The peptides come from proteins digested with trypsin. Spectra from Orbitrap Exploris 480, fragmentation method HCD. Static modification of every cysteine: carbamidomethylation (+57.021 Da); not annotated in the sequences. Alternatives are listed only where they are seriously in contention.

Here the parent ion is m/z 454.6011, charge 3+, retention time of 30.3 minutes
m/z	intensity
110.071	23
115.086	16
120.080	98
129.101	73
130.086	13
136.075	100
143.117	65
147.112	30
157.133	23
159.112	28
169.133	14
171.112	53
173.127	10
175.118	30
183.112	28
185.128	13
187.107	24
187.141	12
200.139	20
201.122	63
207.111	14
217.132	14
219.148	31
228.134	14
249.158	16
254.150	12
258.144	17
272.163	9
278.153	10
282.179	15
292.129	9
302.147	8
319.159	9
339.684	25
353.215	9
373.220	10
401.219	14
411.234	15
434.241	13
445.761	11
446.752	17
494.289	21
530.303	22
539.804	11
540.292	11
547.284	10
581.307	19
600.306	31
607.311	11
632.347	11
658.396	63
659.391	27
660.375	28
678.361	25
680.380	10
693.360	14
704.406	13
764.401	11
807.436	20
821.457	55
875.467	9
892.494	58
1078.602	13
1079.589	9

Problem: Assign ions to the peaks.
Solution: 147.112 y1 +K | 658.396 y6 | 821.457 y7 +Y | 411.234 y7(2+) | 892.494 y8 +A | 446.752 y8(2+) | 1078.602 y10 +SV | 539.804 y10(2+) | 171.112 b2 +VA | 129.101 y1-H2O | 130.086 y1-NH3 | 875.467 y8-NH3 | 353.215 b4-H2O | 143.117 a2 | 258.144 int(SVA) | 292.129 int(AYG) | 136.075 imm Y

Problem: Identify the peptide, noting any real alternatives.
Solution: VALSVAYGALNRK
Estimated confidence: very strong